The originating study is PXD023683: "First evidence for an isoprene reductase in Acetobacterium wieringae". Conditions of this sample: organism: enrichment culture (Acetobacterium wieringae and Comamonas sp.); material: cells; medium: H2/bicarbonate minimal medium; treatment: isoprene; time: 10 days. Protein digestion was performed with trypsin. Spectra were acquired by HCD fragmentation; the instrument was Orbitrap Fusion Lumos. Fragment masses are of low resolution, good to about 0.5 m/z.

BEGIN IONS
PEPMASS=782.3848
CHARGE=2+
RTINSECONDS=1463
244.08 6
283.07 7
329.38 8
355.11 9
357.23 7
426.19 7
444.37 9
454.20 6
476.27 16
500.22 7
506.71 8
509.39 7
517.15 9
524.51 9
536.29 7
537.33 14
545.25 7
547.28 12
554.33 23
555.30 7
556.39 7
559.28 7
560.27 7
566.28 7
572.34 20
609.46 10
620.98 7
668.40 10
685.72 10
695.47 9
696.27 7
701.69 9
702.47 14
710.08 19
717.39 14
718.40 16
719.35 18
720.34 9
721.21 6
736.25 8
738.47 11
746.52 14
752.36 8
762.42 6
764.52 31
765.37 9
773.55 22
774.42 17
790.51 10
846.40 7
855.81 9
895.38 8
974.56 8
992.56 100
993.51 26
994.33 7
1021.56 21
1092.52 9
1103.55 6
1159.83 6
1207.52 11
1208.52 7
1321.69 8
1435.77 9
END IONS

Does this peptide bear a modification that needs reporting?
No.

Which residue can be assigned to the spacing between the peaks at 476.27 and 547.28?
A residue mass of 71.04, that of alanine (A), matches the observed gap of 71.01.

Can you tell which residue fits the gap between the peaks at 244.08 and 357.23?
Gap: 113.15 | Match: leucine or isoleucine (L/I) | Residue mass: 113.08

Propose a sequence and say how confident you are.
KDLSQPGQYAAEEK (99%)

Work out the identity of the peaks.
244.08,b2
329.38,a3
357.23,b3
426.19,b4-H2O
444.37,b4
476.27,y4
509.39,b9(2+)
547.28,y5
554.33,b5-H2O
572.34,b5
718.40,y13(2+)
773.55,p-H2O(2+)
895.38,y8
974.56,y9-H2O
992.56,y9
993.51,y9+i
1103.55,y10-NH3
1207.52,y11
1208.52,y11+i
1435.77,y13

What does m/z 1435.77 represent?
The peak at m/z 1435.77 comes from y13, that is, the last 13 residues (DLSQPGQYAAEEK), charge 1+.

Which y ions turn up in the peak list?
y4, y5, y8, y9, y11 and y13.